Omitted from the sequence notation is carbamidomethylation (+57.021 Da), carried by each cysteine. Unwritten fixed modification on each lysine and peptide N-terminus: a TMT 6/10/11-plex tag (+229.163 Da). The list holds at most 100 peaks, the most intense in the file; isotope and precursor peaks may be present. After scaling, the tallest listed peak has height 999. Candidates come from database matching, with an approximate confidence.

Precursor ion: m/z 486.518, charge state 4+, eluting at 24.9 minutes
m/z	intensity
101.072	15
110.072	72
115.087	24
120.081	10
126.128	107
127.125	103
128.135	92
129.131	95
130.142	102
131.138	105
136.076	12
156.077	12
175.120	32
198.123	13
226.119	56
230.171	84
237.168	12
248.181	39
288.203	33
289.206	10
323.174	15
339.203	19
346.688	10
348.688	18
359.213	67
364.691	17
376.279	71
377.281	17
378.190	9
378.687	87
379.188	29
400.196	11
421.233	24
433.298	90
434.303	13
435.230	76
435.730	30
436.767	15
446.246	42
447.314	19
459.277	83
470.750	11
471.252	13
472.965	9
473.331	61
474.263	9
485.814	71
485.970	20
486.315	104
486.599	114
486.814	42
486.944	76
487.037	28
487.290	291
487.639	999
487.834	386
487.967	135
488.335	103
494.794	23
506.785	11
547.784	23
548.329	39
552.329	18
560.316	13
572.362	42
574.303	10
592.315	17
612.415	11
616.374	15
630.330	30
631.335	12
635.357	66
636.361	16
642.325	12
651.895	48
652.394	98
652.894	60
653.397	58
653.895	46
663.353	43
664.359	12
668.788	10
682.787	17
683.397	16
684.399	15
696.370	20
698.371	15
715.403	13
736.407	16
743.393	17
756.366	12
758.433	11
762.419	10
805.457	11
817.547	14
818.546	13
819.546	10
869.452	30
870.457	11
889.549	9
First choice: M[Oxidation]HNQIPQITSDGK [99%]
Modified residues: oxidation on M1
Calculated monoisotopic mass: 1942.0348 Da
Matched intensity: 28%
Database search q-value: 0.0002
Source protein: ATP-dependent RNA helicase DDX1 (Ddx1, Q641Y8)
Protein positions: 387-399
Peak identities: 101.072 (imm(Q)), 110.072 (imm(H)), 126.128 (reporter), 127.125 (reporter), 128.135 (reporter), 129.131 (reporter), 130.142 (reporter), 131.138 (reporter), 230.171 (cleaved tag), 339.203 (int(QIP)), 376.279 (y1), 377.281 (y1 13C), 378.687 (b4 2+), 379.188 (b4 2+ 13C), 433.298 (y2), 434.303 (y2 13C), 435.230 (b5 2+), 435.730 (b5 2+ 13C), 547.784 (b7 2+), 548.329 (y3), 635.357 (y4), 636.361 (y4 13C), 698.371 (b10 2+), 715.403 (y11 2+), 736.407 (y5), 756.366 (b4), 805.457 (b5-CH4SO), 869.452 (b5), 870.457 (b5 13C)

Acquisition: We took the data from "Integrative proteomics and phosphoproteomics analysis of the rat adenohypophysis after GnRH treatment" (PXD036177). Material from Rattus norvegicus was analysed. Conditions of this sample: material: adenohypophysis; multiplexed conditions: negative control and GnRH (gonadorelin) treated. Enzyme: trypsin. Spectra were recorded on Q Exactive HF using HCD fragmentation.